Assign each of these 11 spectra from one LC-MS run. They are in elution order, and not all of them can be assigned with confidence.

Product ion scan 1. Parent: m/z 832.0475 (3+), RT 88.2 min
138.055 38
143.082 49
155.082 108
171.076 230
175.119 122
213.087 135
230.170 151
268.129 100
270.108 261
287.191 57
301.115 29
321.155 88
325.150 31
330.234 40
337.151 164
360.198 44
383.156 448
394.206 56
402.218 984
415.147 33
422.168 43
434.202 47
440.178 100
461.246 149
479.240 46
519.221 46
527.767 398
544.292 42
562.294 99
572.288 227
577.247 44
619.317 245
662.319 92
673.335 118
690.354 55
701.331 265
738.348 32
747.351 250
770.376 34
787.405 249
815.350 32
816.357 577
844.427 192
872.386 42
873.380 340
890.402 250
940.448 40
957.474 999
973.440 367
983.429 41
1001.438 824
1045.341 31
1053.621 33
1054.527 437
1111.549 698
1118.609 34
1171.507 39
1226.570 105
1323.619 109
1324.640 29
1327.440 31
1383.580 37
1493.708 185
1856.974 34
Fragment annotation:
175.12: y1
360.20: y3
461.25: y4
562.29: y5
619.32: y6
690.35: y7
787.41: y8
394.21: y8(2+)
844.43: y9
957.47: y10
479.24: y10(2+)
1054.53: y11
527.77: y11(2+)
1111.55: y12
1226.57: y13
1323.62: y14
662.32: y14(2+)
1493.71: y16
747.35: y16(2+)
287.19: b1
402.22: b2
572.29: b4
701.33: b5
816.36: b6
873.38: b7
1001.44: b8
1171.51: b10
1383.58: b12
770.38: y8-17
940.45: y10-17
738.35: y16-18(2+)
983.43: b8-18
544.29: a4
673.34: a5
973.44: a8
143.08: int P(ox)G-28
155.08: int GP
171.08: int P(ox)G
213.09: int PD
268.13: int P(ox)GP
270.11: int GPD
301.12: int DGQ
325.15: int GPP(ox)G
383.16: int P(ox)GPD
415.15: int DP(ox)GE
440.18: int P(ox)GPDG
230.17: tag ion
Peptide: (tmt)-GDP(ox)GEDGQP(ox)GPDGPP(ox)GPAGTTGQR (0.75)

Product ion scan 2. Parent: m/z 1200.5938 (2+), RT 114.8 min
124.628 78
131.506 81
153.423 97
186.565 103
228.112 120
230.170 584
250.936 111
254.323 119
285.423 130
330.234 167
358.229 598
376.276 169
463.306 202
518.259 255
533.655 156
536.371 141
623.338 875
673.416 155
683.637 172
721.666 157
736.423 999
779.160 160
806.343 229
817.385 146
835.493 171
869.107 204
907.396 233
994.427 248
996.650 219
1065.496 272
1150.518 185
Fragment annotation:
376.28: y1
463.31: y2
623.34: y3
736.42: y4
835.49: y5
358.23: b1
518.26: b2
806.34: b4
907.40: b5
994.43: b6
1150.52: b8
330.23: a1
230.17: tag ion
Peptide: (tmt)-QC(cam)QC(cam)TSVGAQNTVIC(cam)SK(tmt) selected as M+1 (0.75); (tmt)-QC(cam)QC(cam)TSVGAQN(deam)TVIC(cam)SK(tmt) (0.15); (tmt)-QC(cam)QC(cam)TSVGAQ(deam)NTVIC(cam)SK(tmt) (0.10)

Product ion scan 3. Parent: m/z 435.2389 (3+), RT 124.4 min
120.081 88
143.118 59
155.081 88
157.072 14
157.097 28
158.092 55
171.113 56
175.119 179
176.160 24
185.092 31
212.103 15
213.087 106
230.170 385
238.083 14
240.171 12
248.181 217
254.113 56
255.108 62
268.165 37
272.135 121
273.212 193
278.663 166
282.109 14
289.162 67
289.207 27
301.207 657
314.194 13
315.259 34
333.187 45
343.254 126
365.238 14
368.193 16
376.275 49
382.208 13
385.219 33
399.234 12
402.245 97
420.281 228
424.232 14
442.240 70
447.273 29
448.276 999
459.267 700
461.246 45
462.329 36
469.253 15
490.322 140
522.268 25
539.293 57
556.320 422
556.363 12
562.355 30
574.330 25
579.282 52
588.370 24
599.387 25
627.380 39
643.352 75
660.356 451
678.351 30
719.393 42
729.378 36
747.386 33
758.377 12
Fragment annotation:
175.12: y1
289.16: y2
402.25: y3
459.27: y4
556.32: y5
278.66: y5(2+)
643.35: y6
758.38: y7
301.21: b1
448.28: b2
660.36: b4
747.39: b5
158.09: y1-17
272.14: y2-17
385.22: y3-17
442.24: y4-17
539.29: y5-17
729.38: b5-18
273.21: a1
420.28: a2
719.39: a5
143.12: int GL-28
155.08: int PG
157.10: int SP-28
171.11: int GL
185.09: int SP
213.09: int PD
268.17: int PGL
382.21: int PGLN
120.08: imm F
230.17: tag ion
Peptide: (tmt)-AFPDSPGLNR selected as M+1 (0.99)

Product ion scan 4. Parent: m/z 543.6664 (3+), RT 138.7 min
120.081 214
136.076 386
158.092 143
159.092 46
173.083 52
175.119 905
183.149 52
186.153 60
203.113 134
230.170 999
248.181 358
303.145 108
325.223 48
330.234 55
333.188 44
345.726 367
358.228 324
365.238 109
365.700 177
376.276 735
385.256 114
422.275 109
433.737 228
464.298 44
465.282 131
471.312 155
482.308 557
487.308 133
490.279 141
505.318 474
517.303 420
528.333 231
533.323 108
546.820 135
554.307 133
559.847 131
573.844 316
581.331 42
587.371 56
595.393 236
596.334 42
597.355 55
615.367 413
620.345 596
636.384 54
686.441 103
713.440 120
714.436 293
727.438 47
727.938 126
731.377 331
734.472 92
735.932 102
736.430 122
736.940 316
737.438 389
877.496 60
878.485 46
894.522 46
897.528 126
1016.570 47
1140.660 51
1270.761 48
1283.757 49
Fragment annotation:
175.12: y1
385.26: y3
482.31: y4
595.39: y5
1270.76: y11
358.23: b1
471.31: b2
528.33: b3
615.37: b4
714.44: b5
877.50: b6
517.30: b7(2+)
573.84: b8(2+)
727.44: b11(2+)
158.09: y1-17
464.30: y4-18
465.28: y4-17
734.47: y6-17
897.53: y7-17
1140.66: y10-17
597.36: b4-18
1016.57: b7-17
330.23: a1
587.37: a4
686.44: a5
136.08: imm Y
230.17: tag ion
727.94: b11(2+) 13C
Peptide: (tmt)-QIGSVYRLPPLR selected as M+1 (0.99)

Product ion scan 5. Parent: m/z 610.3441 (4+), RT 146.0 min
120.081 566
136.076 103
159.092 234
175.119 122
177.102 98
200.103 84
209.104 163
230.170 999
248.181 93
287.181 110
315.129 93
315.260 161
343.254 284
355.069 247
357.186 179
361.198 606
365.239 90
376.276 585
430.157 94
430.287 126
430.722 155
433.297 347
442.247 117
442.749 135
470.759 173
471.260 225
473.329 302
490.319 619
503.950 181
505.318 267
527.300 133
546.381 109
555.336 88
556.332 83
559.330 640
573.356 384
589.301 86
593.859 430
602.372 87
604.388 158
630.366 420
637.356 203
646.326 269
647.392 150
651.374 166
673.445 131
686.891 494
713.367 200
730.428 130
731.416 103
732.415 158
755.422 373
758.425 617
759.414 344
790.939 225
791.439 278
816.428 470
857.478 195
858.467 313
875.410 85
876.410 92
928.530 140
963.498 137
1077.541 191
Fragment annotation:
376.28: y1
433.30: y2
546.38: y3
593.86: y8(2+)
651.37: y9(2+)
686.89: y10(2+)
755.42: y11(2+)
503.95: y11(3+)
790.94: y12(2+)
430.29: b2
559.33: b3
630.37: b4
758.43: b5
928.53: b7
602.37: a4
730.43: a5
315.13: int ADQ
230.17: tag ion
791.44: y12(2+) 13C
Peptide: (tmt)-SLEAQVAHADQQLRDLGK(tmt) selected as M+1 (0.98)

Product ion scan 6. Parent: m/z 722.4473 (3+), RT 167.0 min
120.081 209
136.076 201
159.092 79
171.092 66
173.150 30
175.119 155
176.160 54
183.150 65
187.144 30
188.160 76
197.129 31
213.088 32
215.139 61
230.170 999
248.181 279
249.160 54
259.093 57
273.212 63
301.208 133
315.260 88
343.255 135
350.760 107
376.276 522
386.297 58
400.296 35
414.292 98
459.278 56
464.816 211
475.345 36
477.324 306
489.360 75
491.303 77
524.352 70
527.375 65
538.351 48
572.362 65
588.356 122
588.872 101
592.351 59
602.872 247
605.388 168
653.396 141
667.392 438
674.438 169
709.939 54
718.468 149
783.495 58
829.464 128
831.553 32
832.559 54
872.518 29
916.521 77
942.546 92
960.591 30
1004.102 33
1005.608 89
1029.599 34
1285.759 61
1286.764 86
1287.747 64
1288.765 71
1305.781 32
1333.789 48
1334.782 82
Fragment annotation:
376.28: y1
477.32: y2
605.39: y3
718.47: y4
831.55: y5
960.59: y6
343.26: b1
350.76: b2(2+)
400.30: b3(2+)
464.82: b4(2+)
538.35: b5(2+)
602.87: b6(2+)
1333.79: b7
667.39: b7(2+)
588.36: y3-17
315.26: a1
1305.78: a7
120.08: imm F
230.17: tag ion
832.56: y5 13C
1334.78: b7 13C
Peptide: (tmt)-IK(tmt)VEFEELLQTK(tmt) selected as M+1 (0.99)

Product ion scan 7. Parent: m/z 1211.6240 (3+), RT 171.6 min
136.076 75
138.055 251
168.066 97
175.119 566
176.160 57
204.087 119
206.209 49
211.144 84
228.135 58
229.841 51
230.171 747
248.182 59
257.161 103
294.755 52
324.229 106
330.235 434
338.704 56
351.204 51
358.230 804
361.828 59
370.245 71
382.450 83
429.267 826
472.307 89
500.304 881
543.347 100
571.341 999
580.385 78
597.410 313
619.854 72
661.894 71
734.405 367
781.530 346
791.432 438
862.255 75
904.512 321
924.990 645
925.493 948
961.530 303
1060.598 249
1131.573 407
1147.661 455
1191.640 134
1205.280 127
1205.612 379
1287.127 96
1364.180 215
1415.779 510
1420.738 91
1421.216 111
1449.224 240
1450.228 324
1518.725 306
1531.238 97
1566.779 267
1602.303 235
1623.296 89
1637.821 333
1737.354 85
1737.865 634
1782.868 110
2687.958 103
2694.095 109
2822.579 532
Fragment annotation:
175.12: y1
597.41: y5
781.53: y7
1415.78: y12
924.99: y15(2+)
1364.18: y24(2+)
1449.22: y26(2+)
358.23: b1
429.27: b2
500.30: b3
571.34: b4
734.41: b5
791.43: b6
904.51: b7
961.53: b8
1060.60: b9
1191.64: b10
1782.87: b16
257.16: y2-17
370.25: y3-17
580.39: y5-17
330.24: a1
472.31: a3
543.35: a4
1205.28: p-17(3+)
211.14: int LP
228.14: int GLG
324.23: int LPL
136.08: imm Y
230.17: tag ion
925.49: y15(2+) 13C
1205.61: p-17(3+) 13C
Peptide: (tmt)-QAAAYGLGVMAQYGGDNYRPFC(cam)TEALPLLVR selected as M+2 (0.99)

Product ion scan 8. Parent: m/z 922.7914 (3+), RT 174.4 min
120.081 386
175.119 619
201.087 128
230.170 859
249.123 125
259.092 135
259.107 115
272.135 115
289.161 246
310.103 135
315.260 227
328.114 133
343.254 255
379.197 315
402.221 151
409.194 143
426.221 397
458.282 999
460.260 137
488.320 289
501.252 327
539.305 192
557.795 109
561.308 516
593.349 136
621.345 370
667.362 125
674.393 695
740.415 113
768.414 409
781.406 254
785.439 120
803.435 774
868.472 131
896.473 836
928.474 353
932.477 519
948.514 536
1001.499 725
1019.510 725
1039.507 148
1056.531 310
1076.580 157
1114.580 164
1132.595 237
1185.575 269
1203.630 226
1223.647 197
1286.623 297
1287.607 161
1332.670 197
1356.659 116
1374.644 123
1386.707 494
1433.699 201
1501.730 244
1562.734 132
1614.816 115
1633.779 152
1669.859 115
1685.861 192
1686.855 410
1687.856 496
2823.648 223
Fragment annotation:
175.12: y1
289.16: y2
426.22: y3
539.31: y4
667.36: y5
781.41: y6
928.47: y7
1056.53: y8
1185.58: y9
1286.62: y10
1433.70: y11
1562.73: y12
1633.78: y13
460.26: b2
561.31: b3
674.39: b4
803.44: b5
932.48: b6
1019.51: b7
1132.60: b8
1203.63: b9
1332.67: b10
272.14: y2-17
409.19: y3-17
1039.51: y8-17
1001.50: b7-18
1114.58: b8-18
1287.61: b20-17(2+)
201.09: int AE
249.12: int FT
259.09: int EE
120.08: imm F
230.17: tag ion
Peptide: (tmt)-TETIEESLAEFTEQFNQLHNR selected as M+1 (0.99)

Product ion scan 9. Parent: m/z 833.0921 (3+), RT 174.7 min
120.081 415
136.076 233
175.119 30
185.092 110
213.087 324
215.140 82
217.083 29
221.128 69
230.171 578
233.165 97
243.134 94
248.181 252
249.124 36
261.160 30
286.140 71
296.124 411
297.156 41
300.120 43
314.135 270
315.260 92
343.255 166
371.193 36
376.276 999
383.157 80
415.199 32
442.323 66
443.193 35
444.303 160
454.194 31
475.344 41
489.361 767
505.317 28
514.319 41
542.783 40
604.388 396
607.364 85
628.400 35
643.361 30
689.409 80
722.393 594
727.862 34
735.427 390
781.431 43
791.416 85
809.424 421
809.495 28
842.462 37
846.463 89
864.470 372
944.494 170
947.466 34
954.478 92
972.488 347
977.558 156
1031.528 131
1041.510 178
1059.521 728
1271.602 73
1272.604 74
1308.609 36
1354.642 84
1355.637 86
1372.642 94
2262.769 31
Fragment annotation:
376.28: y1
489.36: y2
604.39: y3
735.43: y4
864.47: y5
977.56: y6
343.26: b1
444.30: b2
607.36: b3
722.39: b4
809.42: b5
972.49: b6
1059.52: b7
1271.60: b9
1372.64: b10
846.46: y5-18
791.42: b5-18
954.48: b6-18
1041.51: b7-18
1354.64: b10-18
315.26: a1
781.43: a5
944.49: a6
1031.53: a7
185.09: int SP
213.09: int PD
215.14: int LE-28
217.08: int DT
221.13: int TF-28
233.17: int FL-28
243.13: int LE
249.12: int TF
261.16: int FL
296.12: int PDT-18
300.12: int SPD
314.14: int PDT
120.08: imm F
136.08: imm Y
230.17: tag ion
1272.60: b9 13C
1355.64: b10-18 13C
Peptide: (tmt)-LTYDSYSPDTFLEMDLK(tmt) selected as M+1 (0.99)

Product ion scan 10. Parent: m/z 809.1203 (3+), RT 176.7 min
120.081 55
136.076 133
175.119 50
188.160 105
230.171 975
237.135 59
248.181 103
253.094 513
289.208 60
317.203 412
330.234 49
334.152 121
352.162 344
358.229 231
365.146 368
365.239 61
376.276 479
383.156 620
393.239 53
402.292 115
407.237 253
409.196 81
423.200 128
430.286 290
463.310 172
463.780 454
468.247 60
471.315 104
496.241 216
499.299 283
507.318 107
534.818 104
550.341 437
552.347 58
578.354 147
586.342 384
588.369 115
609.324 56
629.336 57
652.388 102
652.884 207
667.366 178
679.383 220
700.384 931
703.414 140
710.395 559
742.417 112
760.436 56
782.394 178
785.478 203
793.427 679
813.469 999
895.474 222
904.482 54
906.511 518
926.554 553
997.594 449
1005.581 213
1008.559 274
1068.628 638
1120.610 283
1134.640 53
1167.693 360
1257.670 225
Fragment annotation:
376.28: y1
463.31: y2
550.34: y3
679.38: y4
793.43: y5
906.51: y6
1005.58: y7
1120.61: y8
1257.67: y9
629.34: y9(2+)
358.23: b1
471.32: b2
586.34: b3
700.38: b4
813.47: b5
926.55: b6
997.59: b7
1068.63: b8
1167.69: b9
652.88: b10(2+)
710.40: b11(2+)
330.23: a1
785.48: a5
237.14: int VH
253.09: int HD
352.16: int VHD
423.20: int AVHD
230.17: tag ion
Peptide: (tmt)-QLDNILAAVHDVLNESSK(tmt) selected as M+1 (0.99)

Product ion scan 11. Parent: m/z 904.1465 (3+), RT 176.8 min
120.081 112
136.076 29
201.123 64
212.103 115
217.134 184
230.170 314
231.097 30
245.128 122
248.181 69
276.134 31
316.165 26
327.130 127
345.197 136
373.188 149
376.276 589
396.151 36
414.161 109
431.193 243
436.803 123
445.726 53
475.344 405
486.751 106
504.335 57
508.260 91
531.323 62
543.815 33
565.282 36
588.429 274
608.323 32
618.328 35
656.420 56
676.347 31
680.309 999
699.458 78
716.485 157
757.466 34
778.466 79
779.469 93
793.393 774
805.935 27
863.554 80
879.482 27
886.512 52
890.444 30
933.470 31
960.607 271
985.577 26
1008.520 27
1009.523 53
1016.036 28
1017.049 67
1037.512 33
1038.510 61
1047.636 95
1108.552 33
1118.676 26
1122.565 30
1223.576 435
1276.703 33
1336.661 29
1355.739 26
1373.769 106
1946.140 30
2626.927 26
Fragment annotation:
376.28: y1
475.34: y2
588.43: y3
716.49: y4
863.55: y5
960.61: y6
1047.64: y7
1276.70: y9
1373.77: y10
345.20: b1
508.26: b2
565.28: b3
680.31: b4
793.39: b5
890.44: b6
1037.51: b7
1108.55: b8
1223.58: b9
1336.66: b10
699.46: y4-17
1355.74: y10-18
1009.52: a7
212.10: int PN
217.13: int PF-28
245.13: int PF
276.13: int FQ
316.17: int PFA
327.13: int PND
373.19: int PFQ
414.16: int PNDS
431.19: int PFAD
120.08: imm F
136.08: imm Y
230.17: tag ion
1038.51: b7 13C
Peptide: (tmt)-DYGDLPFADIPNDSPFQIVK(tmt) selected as M+1 (0.99)

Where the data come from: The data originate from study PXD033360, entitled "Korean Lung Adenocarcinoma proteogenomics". Sample source (organism): Homo sapiens. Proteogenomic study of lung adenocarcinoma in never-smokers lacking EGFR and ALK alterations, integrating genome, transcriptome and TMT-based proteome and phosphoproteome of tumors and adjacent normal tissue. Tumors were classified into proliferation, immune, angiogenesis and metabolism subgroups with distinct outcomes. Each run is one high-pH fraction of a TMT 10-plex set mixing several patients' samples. Experimental condition: material: lung tissue; clinical group: never-smoker lung adenocarcinoma without EGFR or ALK alteration; extract: tryptic peptides, high-pH reversed-phase fraction, global proteome; fraction: 16. The proteins were cleaved with trypsin. Recorded with HCD fragmentation (instrument: Q Exactive).